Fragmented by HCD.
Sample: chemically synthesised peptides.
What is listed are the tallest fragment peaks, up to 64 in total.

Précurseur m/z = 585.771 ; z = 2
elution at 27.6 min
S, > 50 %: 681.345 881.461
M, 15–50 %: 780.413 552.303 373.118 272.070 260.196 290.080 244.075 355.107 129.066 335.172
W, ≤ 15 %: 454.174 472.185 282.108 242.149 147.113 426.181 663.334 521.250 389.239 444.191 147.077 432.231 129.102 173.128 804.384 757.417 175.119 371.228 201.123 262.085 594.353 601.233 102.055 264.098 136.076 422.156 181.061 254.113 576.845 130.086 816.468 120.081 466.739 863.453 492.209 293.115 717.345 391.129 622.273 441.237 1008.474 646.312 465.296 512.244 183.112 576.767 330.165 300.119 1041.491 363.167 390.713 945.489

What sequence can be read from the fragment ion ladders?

Precursor record: m/z 585.771 | charge 2+ | neutral mass 1169.527 Da.

The y ions, taken from the C-terminus, build up from water plus a proton (19.018):
y1 147.113: +128.095 = K
y2 260.196: +113.083 = L/I
y3 389.239: +129.043 = E
y4 552.303: +163.064 = Y
y5 681.345: +129.042 = E
y6 780.413: +99.068 = V
y7 881.461: +101.048 = T
y8 1041.491: +160.030 = C(+57.02)
How far from the last y ion to MH+? 129.04 = E

The b ions, taken from the N-terminus, build up from a proton (1.007):
b2 290.080: +289.073 = possibly C(+57.02) + E (order not shown)
b3 391.129: +101.049 = T

EC(+57.02)TVEYELK, calculated mass 1169.527 Da, is the peptide that was matched. Caveat: nothing in these steps tells L from I.

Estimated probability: 0.99
Annotated peaks: 102.055 [a1], 129.102 [y1-H2O], 130.086 [y1-NH3], 136.076 [immonium Y], 147.113 [y1], 173.128 [int. TV-CO], 183.112 [int. TV-H2O], 201.123 [int. TV], 260.196 [y2], 262.085 [a2], 272.070 [b2-H2O], 290.080 [b2], 293.115 [int. EY], 330.165 [int. TVE], 371.228 [y3-H2O], 373.118 [b3-H2O], 389.239 [y3], 390.713 [y6^2], 391.129 [b3], 422.156 [int. EYE], 432.231 [y7-H2O^2], 441.237 [y7^2], 472.185 [b4-H2O], 512.244 [y8-H2O^2], 521.250 [y8^2], 552.303 [y4], 576.767 [precursor-H2O^2], 601.233 [b5-H2O], 663.334 [y5-H2O], 681.345 [y5], 780.413 [y6], 863.453 [y7-H2O], 881.461 [y7], 1041.491 [y8]